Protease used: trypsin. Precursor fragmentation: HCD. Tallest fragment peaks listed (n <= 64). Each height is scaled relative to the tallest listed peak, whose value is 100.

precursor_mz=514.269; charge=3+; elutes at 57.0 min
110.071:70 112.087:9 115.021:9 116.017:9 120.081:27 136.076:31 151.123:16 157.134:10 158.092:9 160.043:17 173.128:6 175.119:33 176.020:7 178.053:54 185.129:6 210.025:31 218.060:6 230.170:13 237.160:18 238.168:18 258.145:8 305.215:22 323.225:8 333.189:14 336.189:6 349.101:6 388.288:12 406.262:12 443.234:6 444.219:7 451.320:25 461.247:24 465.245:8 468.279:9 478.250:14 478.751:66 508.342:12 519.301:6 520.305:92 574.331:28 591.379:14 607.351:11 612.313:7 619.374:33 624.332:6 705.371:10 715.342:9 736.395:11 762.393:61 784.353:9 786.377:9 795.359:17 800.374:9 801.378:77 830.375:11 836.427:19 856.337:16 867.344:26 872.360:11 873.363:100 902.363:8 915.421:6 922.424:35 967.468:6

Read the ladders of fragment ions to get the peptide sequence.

The precursor m/z of 514.269 at charge 3+ translates to a neutral mass of 1539.785 Da.

y ladder as read from the C-terminus, with water plus a proton (19.018) as the base:
y1 175.119: +156.101 = R
y3 333.189: +158.070 = perhaps A + S, or G + T (order unknown)
y4 461.247: +128.058 = Q
y5 574.331: +113.084 = L/I
y6 705.371: +131.040 = M
y7 762.393: +57.022 = G
y8 922.424: +160.031 = C(+57.02)
Remaining mass between the last y ion and MH+: 618.37 = a gap, not read here

From the N-terminus, the b series, with one proton (1.007) as its origin:
b1 406.262: +405.255 = T with the terminal +304.21
b2 520.305: +114.043 = N
b3 619.374: +99.069 = V
b5 836.427: +217.053 = perhaps C(+57.02) + G (order unknown)
b6 967.468: +131.041 = M

So far the sequence reads [TMTpro]-TNVC[Carbamidomethyl]GMLQ<158.070>R, with masses in place of the unread parts. Read L as L or I.

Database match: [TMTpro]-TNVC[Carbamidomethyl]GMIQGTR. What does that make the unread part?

GT weighs 158.069, for the gap of 158.070.
Total: 1539.782 Da calculated, 1539.785 Da from the precursor.

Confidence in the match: 99%
Peak assignments:
* 112.087 = R-NH3 immonium
* 158.092 = y1-NH3
* 175.119 = y1
* 305.215 = intact tag
* 333.189 = y3
* 349.101 = int C[Carbamidomethyl]GM
* 406.262 = b1
* 443.234 = y4-H2O
* 444.219 = y4-NH3
* 461.247 = y4
* 520.305 = b2
* 574.331 = y5
* 591.379 = a3
* 619.374 = b3
* 705.371 = y6
* 762.393 = y7
* 836.427 = b5
* 922.424 = y8
* 967.468 = b6